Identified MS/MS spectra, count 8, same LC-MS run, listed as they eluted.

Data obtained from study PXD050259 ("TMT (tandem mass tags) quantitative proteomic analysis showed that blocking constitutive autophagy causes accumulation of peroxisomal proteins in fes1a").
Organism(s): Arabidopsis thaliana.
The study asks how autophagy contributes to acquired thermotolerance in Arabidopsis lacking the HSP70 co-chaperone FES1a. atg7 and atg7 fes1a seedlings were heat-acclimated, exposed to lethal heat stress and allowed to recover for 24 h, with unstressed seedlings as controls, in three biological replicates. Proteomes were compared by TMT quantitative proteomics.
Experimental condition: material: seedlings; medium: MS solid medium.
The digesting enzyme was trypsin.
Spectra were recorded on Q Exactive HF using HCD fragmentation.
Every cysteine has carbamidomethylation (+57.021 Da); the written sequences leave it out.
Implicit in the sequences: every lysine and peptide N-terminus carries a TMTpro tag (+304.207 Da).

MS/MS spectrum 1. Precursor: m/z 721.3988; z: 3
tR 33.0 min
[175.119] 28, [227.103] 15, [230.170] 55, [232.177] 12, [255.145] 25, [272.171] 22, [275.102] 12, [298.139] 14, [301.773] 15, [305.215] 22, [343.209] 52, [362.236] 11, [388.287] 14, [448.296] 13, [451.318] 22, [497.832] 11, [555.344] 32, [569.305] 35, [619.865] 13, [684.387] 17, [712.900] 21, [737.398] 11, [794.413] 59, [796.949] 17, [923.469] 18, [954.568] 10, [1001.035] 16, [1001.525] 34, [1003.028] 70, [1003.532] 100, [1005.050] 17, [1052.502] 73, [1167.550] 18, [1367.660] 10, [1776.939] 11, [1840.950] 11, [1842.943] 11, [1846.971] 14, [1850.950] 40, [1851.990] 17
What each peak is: {"y10": 1052.502, "y8": 794.413, "y3": 343.209, "y5": 569.305, "b5^2+": 555.344, "y1": 175.119, "y2-NH3": 255.145, "y2": 272.171, "whole tag": 305.215, "b8^2+": 712.900, "y9": 923.469, "b10^2+": 796.949, "b7^2+": 684.387, "internal PE": 227.103, "internal APE": 298.139, "b3^2+": 448.296, "b6^2+": 619.865, "b1": 362.236, "b4^2+": 497.832, "y7": 737.398, "y13": 1367.660}
Best candidate: GKTVDEEGPAPEAPR as its M+1 isotope
Confidence in the match: 0.99
Stretches of unproven order: P9-A10, P11-E12

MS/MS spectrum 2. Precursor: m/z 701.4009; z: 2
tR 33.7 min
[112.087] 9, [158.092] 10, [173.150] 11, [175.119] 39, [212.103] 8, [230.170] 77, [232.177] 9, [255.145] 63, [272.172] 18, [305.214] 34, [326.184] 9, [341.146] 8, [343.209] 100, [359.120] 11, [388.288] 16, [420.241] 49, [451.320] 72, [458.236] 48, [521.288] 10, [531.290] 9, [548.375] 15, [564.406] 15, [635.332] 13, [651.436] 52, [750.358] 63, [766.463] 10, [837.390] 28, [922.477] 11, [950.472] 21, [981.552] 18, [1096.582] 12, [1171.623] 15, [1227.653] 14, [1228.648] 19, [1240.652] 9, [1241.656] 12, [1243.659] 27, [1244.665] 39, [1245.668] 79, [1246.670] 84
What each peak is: {"y1": 451.320, "b4": 750.358, "y3": 651.436, "b1": 420.241, "whole tag": 305.214, "b5": 837.390, "b6": 950.472, "y6": 981.552, "y2": 564.406, "b3": 635.332, "a6": 922.477, "b2": 521.288, "y4": 766.463}
Best candidate: DTNDSLK as its M+1 isotope
Confidence in the match: 0.99
Stretches of unproven order: none

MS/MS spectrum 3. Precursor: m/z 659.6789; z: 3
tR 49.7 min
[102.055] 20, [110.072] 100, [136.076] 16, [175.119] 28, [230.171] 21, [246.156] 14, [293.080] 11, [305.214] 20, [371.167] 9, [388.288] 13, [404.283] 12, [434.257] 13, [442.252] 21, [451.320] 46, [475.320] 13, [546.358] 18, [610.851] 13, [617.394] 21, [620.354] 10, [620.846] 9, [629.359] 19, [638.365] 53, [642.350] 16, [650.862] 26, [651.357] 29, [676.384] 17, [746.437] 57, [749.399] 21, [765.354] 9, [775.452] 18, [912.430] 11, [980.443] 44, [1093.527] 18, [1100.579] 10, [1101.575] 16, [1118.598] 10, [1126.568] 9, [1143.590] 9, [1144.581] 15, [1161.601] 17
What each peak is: {"Imm-H": 110.072, "b5": 746.437, "y8": 980.443, "y1": 175.119, "b6^2+": 442.252, "b4": 617.394, "whole tag": 305.214, "Imm-E": 102.055, "b3": 546.358, "y9": 1093.527, "y2": 246.156, "b2": 475.320, "b1": 404.283, "y6": 765.354}
Best candidate: VAAAEHISQFNEEAR as its M+1 isotope
Confidence in the match: 0.99
Stretches of unproven order: S8-Q9, F10-E13

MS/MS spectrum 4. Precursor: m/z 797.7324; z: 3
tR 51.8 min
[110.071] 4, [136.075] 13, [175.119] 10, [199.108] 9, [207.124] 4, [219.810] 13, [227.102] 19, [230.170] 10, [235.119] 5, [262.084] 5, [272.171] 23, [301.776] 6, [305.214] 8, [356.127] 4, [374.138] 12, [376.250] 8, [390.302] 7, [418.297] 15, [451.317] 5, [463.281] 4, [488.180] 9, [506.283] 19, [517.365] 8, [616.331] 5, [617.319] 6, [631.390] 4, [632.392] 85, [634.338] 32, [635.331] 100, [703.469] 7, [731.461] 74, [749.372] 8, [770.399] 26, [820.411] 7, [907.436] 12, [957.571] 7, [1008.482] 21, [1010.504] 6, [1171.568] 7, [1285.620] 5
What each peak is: {"b3": 632.392, "b4": 731.461, "y5": 634.338, "y2": 272.171, "y9": 1008.482, "y4": 506.283, "internal PE": 227.102, "b1": 418.297, "Imm-Y": 136.075, "y8": 907.436, "internal PEM[+15.9949]": 374.138, "y1": 175.119, "internal PEM[+15.9949]N": 488.180, "internal PE-CO": 199.108, "b2": 517.365, "y6": 749.372, "whole tag": 305.214, "a1": 390.302, "a4": 703.469, "y7": 820.411, "y5-NH3": 617.319, "internal M[+15.9949]N": 262.084, "internal PH": 235.119, "internal PEM[+15.9949]-H2O": 356.127, "Imm-H": 110.071, "internal PH-CO": 207.124}
Best candidate: LVDVPEM[+15.9949]NYTSADQPHPR as its M+2 isotope
Confidence in the match: 0.98
Stretches of unproven order: P5-Y9, P15-H16

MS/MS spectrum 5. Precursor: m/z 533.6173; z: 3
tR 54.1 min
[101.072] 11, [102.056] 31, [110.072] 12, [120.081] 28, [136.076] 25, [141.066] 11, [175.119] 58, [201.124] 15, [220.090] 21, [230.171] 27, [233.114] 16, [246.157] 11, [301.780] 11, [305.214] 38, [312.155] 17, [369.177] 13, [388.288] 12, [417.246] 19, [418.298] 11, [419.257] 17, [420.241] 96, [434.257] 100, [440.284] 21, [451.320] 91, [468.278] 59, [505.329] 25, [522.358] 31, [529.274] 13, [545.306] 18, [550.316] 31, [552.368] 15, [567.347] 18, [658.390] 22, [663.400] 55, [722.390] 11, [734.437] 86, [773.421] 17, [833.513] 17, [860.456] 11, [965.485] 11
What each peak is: {"b1": 468.278, "y1": 175.119, "whole tag": 305.214, "Imm-E": 102.056, "Imm-Y": 136.076, "y5": 658.390, "a1": 440.284, "y3": 417.246, "y4": 545.306, "b2": 567.347, "y6": 773.421, "Imm-Q": 101.072, "y7": 860.456}
Best candidate: YVGN[+0.9840]SDLQLER
Confidence in the match: 0.90
Could also be: YVGNSDLQLER as its M+1 isotope (prob. 0.05)
Either deamidation, or the instrument picked a heavier isotope.
Stretches of unproven order: G3-N4, L9-E10

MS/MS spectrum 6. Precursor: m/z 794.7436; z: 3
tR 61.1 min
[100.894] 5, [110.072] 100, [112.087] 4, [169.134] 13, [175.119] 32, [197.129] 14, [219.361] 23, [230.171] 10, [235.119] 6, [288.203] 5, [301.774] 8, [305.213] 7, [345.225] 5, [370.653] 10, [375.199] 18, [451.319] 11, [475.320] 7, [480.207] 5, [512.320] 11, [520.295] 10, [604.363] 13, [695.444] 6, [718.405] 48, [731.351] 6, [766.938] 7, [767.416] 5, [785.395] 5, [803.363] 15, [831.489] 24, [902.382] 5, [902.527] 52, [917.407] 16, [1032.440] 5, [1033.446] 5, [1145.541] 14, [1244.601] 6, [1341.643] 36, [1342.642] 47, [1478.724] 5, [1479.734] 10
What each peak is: {"Imm-H": 110.072, "b6": 902.527, "b4": 718.405, "y12 13C": 1342.642, "y12": 1341.643, "y1": 175.119, "b5": 831.489, "y3": 375.199, "y8": 917.407, "y7": 803.363, "internal PV": 197.129, "internal PV-CO": 169.134, "b3": 604.363, "b7^2+": 520.295, "whole tag": 305.213, "b2": 475.320, "internal HP": 235.119, "y9 13C": 1033.446, "y9": 1032.440, "Imm-R-NH3": 112.087}
Best candidate: GLENLAHPVLDNAQNDAER as its M+2 isotope
Confidence in the match: 0.99
Stretches of unproven order: G1-L2, P8-L10, A13-D16, A17-E18

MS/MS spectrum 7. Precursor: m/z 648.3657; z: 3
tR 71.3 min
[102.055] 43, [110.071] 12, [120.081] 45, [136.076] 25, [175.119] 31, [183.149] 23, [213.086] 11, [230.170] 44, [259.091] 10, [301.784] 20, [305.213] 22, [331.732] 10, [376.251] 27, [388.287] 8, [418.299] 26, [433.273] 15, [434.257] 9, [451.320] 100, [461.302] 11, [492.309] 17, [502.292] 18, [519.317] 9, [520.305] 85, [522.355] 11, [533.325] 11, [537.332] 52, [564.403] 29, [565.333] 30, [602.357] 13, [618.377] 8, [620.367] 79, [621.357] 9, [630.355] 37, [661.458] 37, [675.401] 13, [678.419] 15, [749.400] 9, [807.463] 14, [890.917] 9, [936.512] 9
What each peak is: {"y1": 451.320, "Imm-E": 102.055, "y3": 661.458, "b2": 565.333, "y2": 564.403, "b1": 418.299, "whole tag": 305.213, "b3": 678.419, "b4": 807.463, "b5": 936.512}
Best candidate: IM[+15.9949]LEEETDPLK as its M+1 isotope
Confidence in the match: 0.99
Stretches of unproven order: E6-D8

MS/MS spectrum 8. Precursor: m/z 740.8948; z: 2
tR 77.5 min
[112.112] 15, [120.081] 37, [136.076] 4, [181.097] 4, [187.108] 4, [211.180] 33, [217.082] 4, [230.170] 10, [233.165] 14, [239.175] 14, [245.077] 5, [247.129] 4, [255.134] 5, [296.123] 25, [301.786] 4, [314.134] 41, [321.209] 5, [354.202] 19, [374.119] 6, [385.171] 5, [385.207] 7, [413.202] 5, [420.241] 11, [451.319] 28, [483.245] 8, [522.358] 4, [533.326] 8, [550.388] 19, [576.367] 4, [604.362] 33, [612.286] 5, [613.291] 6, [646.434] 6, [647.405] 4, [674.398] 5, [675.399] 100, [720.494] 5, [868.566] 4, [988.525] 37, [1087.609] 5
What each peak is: {"b4": 675.399, "internal PTD": 314.134, "Imm-F": 120.081, "b7": 988.525, "b3": 604.362, "internal PTD-H2O": 296.123, "b1": 420.241, "b2": 533.326, "internal PTDV": 413.202, "internal APTD": 385.171, "a4": 647.405, "a3": 576.367, "y2": 247.129, "internal TD": 217.082}
Best candidate: DLAAPTDVFID
Confidence in the match: 0.99
Specificity: one end was not made by the enzyme; Stretches of unproven order: P5-D7, V8-F9, I10-D11